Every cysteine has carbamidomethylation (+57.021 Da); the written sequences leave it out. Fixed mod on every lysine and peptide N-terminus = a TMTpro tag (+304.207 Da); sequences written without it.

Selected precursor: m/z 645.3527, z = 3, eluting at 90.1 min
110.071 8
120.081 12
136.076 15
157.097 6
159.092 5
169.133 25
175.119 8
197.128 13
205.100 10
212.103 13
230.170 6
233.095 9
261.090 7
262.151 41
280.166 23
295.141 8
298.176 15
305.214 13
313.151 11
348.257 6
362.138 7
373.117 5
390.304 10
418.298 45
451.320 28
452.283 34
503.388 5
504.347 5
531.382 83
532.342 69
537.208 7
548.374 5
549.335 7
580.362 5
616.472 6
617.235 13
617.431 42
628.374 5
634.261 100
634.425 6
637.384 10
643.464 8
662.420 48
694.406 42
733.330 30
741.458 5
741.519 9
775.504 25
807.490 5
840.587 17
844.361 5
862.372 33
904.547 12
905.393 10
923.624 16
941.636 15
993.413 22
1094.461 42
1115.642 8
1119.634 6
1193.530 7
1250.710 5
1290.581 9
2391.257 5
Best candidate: LIIPVTMEVPCDSR 0.99
Modified residues: only the fixed ones; Formula: C78[13C]7H145N19[15N]2O25S2; Calculated monoisotopic mass: 1933.0337 Da; Error: +1.3 ppm; Share of listed intensity explained: 57%; Bond coverage: 12 of 13; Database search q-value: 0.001; Protein: Calcium-activated potassium channel subunit alpha-1 (Kcnma1, Q62976); Peptide ends: one end was not made by the enzyme
Ion assignments: 175.119: y1, 262.151: y2, 537.208: y4, 634.261: y5, 733.330: y6, 862.372: y7, 993.413: y8, 1094.461: y9, 1193.530: y10, 1290.581: y11, 418.298: b1, 531.382: b2, 741.519: b4, 840.587: b5, 941.636: b6, 617.235: y5-17, 844.361: y7-18, 923.624: b6-18, 390.304: a1, 503.388: a2, 616.472: a3, 169.133: internal PV-28, 197.128: internal PV, 205.100: internal TM-28, 233.095: internal TM, 261.090: internal ME, 280.166: internal PVT-18, 298.176: internal PVT, 362.138: internal TME, 373.117: internal PCD, 305.214: cleaved tag

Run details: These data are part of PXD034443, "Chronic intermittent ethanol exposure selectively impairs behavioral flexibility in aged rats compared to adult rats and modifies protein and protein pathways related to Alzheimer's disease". The sample material stems from Rattus norvegicus. The sample: material: hippocampus; time: aged (70 weeks old at start); tmt mix: ethanol gavage and water gavage rats; fraction: 12. The protein sample was treated with trypsin for digestion. Spectra were acquired on Q Exactive HF.